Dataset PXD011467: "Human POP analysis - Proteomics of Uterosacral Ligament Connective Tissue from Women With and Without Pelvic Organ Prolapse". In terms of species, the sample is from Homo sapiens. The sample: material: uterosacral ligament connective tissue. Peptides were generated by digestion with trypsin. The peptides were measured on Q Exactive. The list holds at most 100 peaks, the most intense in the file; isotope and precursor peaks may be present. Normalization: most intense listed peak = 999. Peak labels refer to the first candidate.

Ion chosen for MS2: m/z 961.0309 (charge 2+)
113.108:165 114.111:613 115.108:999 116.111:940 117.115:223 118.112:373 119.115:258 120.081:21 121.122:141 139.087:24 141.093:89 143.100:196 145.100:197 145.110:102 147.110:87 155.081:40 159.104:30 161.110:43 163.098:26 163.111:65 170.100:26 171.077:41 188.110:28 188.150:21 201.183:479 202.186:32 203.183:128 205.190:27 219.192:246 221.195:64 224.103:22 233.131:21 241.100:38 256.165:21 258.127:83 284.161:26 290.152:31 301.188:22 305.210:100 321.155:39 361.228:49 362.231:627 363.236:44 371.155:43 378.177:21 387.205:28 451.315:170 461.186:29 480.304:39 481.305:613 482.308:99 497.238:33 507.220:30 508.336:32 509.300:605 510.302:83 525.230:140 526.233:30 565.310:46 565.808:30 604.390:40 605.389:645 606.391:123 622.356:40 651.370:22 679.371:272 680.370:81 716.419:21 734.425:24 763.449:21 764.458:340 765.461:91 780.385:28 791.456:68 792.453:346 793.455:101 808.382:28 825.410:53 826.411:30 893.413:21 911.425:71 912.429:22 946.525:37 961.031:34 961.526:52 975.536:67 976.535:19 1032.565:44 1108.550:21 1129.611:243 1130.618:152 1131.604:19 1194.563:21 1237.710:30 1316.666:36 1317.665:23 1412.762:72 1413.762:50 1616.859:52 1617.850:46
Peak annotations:
451.315,y1
508.336,y2
605.389,y3
734.425,y4
791.456,y5
975.536,y7
1032.565,y8
1129.611,y9
565.310,y9^2
1412.762,y12
362.231,b1
509.300,b2
622.356,b3
679.371,b4
792.453,b5
946.525,b7
1316.666,b11
716.419,y4-H2O
481.305,a2
651.370,a4
764.458,a5
961.031,precursor^2
155.081,int PG
171.077,int P[+15.9949]G
284.161,int P[+15.9949]GL
371.155,int PSGE
525.230,int PGPSGE
305.210,whole tag
113.108,reporter ion
114.111,reporter ion
115.108,reporter ion
116.111,reporter ion
117.115,reporter ion
118.112,reporter ion
119.115,reporter ion
121.122,reporter ion
363.236,b1 M+1
482.308,a2 M+1
510.302,b2 M+1
526.233,int PGPSGE M+1
565.808,y9^2 M+1
606.391,y3 M+1
680.370,b4 M+1
765.461,a5 M+1
793.455,b5 M+1
961.526,precursor^2 M+1
976.535,y7 M+1
1130.618,y9 M+1
1317.665,b11 M+1
1413.762,y12 M+1
Possible sequences:
- [+304.2054]-GFP[+15.9949]GLPGPSGEPGK[+304.2054] (confidence 0.90)
Mods: an iTRAQ 8-plex tag on the N-terminus, oxidation on P3 and an iTRAQ 8-plex tag on K14; Elemental formula: C73[13C]14H137N21[15N]2O25; Mass error: -4.9 ppm; Explained intensity: 76%; Backbone bonds with an ion: 12 of 13; Order not shown by the fragments: P8-S9